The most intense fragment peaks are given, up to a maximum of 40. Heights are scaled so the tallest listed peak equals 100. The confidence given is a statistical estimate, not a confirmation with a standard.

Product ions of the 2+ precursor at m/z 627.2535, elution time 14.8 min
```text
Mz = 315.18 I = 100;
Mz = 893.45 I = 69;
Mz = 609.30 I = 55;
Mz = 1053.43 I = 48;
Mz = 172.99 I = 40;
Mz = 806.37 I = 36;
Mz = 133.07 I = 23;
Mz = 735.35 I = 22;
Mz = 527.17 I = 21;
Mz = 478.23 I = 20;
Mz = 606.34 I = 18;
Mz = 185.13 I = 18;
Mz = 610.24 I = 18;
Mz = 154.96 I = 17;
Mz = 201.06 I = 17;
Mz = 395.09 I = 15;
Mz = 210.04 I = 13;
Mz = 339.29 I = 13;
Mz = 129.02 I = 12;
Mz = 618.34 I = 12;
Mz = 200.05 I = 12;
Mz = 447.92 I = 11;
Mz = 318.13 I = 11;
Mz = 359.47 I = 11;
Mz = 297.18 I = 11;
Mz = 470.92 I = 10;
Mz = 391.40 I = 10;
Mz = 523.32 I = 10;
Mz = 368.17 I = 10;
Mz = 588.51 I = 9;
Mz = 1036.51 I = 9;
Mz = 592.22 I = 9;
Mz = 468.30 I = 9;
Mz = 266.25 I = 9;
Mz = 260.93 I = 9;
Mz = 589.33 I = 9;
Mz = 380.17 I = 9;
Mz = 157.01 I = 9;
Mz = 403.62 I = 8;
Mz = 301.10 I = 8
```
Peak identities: 318.13 -> y2, 478.23 -> y3, 606.34 -> y4, 735.35 -> y5, 368.17 -> y5^2+, 806.37 -> y6, 403.62 -> y6^2+, 893.45 -> y7, 1053.43 -> y8, 527.17 -> y8^2+, 592.22 -> y9^2+, 201.06 -> b2, 301.10 -> y2-NH3, 172.99 -> a2, 618.34 -> p-H2O^2+
Putative peptide: AEC(+57.02)SAEQC(+57.02)YK(+8.01)
Certainty: 0.99
Also possible: nothing close
Intensity explained: 45% | Backbone bonds with an ion: 8 of 9 | Observed mass: 1252.492 Da

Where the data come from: Source species: Homo sapiens. Sample conditions: strain: HEK293 Flp-In T-REx; material: whole cell lysate; medium: SILAC DMEM high glucose with 10% dialyzed FBS; time: 72 h after siRNA transfection; silac mix: TRABD siRNA versus non-targeting siRNA. The peptides result from digestion with trypsin. Recorded with HCD fragmentation (instrument: Orbitrap Ascend). Fragment tolerance: 0.5 m/z.